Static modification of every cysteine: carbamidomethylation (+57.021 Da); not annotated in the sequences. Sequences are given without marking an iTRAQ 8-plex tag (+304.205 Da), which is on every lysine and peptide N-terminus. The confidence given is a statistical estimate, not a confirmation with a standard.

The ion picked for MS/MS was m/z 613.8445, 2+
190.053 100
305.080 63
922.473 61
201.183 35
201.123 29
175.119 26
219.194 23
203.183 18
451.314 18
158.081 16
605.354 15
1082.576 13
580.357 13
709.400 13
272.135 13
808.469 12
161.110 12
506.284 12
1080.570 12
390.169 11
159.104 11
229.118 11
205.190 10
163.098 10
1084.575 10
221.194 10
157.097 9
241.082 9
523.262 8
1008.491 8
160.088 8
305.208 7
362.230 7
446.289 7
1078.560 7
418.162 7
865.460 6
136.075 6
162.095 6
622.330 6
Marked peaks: 175.12 = y1; 272.14 = y2-NH3; 362.23 = b1; 506.28 = b3; 523.26 = y4; 605.35 = b4; 622.33 = y5; 865.46 = y8
First choice: GGSVVSFNR
ID confidence: very likely
Precursor mass error: +1.8 ppm
Intensity explained: 14%
Cleavages seen: 5 of 8
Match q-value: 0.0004
Observed mass: 1225.674 Da
Residues the ladder does not order: G2-S3, S6-N8

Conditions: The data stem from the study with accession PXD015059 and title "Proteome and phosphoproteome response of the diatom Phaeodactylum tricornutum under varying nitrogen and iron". The sample comes from Phaeodactylum tricornutum. The diatom Phaeodactylum tricornutum was grown under varying iron levels over a diel cycle, or under short-term nitrogen changes with different nitrogen sources. The proteome and phosphoproteome were profiled with iTRAQ labelling to find phosphorylation changes tied to nutrient status. Sample details: material: cells. The proteins underwent trypsin digestion. MS used: LTQ Orbitrap Velos.